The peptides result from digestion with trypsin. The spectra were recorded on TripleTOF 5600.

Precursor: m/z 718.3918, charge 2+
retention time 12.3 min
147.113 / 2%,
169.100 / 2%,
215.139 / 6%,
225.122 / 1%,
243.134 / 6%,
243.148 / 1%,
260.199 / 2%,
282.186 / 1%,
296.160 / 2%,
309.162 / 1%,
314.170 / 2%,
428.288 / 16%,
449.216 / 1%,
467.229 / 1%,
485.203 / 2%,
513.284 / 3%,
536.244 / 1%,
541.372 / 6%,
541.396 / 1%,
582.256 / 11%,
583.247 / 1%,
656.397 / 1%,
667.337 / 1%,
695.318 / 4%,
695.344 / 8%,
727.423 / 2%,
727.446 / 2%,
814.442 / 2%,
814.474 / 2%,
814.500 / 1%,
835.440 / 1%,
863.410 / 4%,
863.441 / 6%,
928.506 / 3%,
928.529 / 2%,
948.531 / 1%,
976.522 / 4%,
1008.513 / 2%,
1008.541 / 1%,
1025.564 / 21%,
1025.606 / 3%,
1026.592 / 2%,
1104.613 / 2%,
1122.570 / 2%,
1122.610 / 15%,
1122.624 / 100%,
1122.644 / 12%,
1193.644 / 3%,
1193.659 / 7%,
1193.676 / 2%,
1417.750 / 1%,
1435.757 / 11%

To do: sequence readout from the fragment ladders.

At charge 2+, a precursor m/z of 718.3918 gives a neutral mass of 1434.769 Da.

Reading the y ions from the C-terminus, with water plus a proton (19.018) as the start:
y1 147.113: +128.095 = K
y2 260.199: +113.086 = L/I
y4 428.288: +168.089 = a gap, perhaps A + P
y5 541.372: +113.084 = L/I
y6 656.397: +115.025 = D
y7 727.446: +71.049 = A
y8 814.474: +87.028 = S
y9 928.506: +114.032 = N
y10 1025.564: +97.058 = P
y11 1122.610: +97.046 = P
y12 1193.659: +71.049 = A
Remaining mass between the last y ion and MH+: 242.12 = a gap, perhaps E + L/I, or N + Q

In the b series, reading runs from the N-terminus and begins at a proton (1.007):
b2 243.134: +242.127 = a gap, perhaps E + L/I, or K + N
b3 314.170: +71.036 = A
b? 1008.513: +694.343 = a gap of unknown composition

From these steps alone: [gap 242.127]APPNSADL[gap 168.089]LK. L = Leu or Ile.

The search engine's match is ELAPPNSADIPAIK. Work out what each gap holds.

242.127: EL, 242.127 by calculation
168.089: PA, 168.090 by calculation
The whole peptide comes to 1434.772 Da, against 1434.769 measured.

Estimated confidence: confident, 99%
Assignments: y1 at 147.113, a2 at 215.139, b2-H2O at 225.122, b2 at 243.134, y2 at 260.199, b3-H2O at 296.160, b3 at 314.170, y4 at 428.288, int. PPNSA at 467.229, int. PNSAD at 485.203, y10²⁺ at 513.284, y5 at 541.372, int. PPNSAD at 582.256, y6 at 656.397, y7 at 727.446, y8 at 814.474, y9 at 928.506, b10 at 1008.513, y10-NH3 at 1008.541, y10 at 1025.564, y11-H2O at 1104.613, y11 at 1122.610, y12 at 1193.659